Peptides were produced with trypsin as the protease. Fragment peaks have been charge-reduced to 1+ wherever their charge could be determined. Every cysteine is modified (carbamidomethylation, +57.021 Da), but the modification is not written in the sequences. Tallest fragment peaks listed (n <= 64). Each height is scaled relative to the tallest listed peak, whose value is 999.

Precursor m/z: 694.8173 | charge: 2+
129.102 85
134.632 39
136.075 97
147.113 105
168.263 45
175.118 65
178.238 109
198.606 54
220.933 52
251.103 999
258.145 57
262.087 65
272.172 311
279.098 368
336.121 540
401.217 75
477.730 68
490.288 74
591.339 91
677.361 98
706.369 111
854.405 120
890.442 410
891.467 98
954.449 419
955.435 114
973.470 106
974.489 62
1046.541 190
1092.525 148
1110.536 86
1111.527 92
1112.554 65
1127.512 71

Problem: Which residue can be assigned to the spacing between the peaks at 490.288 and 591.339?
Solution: Here the gap is 101.051, a match for threonine (T) with its residue mass of 101.048.

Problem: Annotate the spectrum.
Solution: 147.113 y1 | 490.288 y4 | 591.339 y5 | 706.369 y6 | 954.449 y8 | 477.730 y8(2+) | 1110.536 y10 | 279.098 b2 | 336.121 b3 | 129.102 y1-H2O | 258.145 y2-H2O | 1046.541 y10-CH4SO | 1092.525 y10-H2O | 251.103 a2 | 136.075 immonium Y

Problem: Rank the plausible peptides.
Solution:
- DYGVTM[Oxidation]DTTLEK | 0.99

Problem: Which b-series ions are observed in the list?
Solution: b2 and b3.

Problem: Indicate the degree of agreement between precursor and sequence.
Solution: A theoretical m/z of 694.8161 puts the error at +1.7 ppm.

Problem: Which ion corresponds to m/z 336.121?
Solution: It is b3 at m/z 336.121: the first 3 residues (DYG), charge 1+.

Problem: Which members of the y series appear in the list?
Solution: y1, y4, y5, y6, y8 and y10.